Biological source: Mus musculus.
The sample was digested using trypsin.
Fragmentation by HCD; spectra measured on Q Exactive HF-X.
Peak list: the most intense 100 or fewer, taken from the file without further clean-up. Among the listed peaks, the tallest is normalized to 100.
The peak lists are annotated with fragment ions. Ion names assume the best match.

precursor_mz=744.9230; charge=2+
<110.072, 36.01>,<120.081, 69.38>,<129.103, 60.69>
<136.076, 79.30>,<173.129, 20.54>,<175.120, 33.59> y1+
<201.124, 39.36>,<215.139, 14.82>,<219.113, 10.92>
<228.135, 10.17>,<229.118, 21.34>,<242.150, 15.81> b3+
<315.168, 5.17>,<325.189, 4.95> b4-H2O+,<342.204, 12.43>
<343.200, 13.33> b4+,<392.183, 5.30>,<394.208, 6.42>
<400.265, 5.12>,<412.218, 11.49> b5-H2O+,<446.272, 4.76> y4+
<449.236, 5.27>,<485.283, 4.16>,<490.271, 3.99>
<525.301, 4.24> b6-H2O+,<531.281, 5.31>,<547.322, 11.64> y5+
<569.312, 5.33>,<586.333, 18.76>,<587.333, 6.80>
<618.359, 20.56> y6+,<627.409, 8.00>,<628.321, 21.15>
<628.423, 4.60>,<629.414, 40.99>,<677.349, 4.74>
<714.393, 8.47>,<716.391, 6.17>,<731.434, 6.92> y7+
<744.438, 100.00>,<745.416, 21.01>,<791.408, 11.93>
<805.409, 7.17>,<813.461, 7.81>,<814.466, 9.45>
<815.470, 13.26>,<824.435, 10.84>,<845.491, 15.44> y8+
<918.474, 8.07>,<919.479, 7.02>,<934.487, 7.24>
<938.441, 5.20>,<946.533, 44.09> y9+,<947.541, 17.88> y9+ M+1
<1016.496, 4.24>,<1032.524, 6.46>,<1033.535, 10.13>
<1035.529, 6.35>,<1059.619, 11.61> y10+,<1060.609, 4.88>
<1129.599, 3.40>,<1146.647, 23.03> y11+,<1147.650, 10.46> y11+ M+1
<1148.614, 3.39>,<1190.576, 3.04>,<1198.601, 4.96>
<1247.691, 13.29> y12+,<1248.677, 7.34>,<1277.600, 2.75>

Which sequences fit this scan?
* GALTSITNLATSLAR - 99%

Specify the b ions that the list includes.
b3 and b4.

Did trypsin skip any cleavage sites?
None.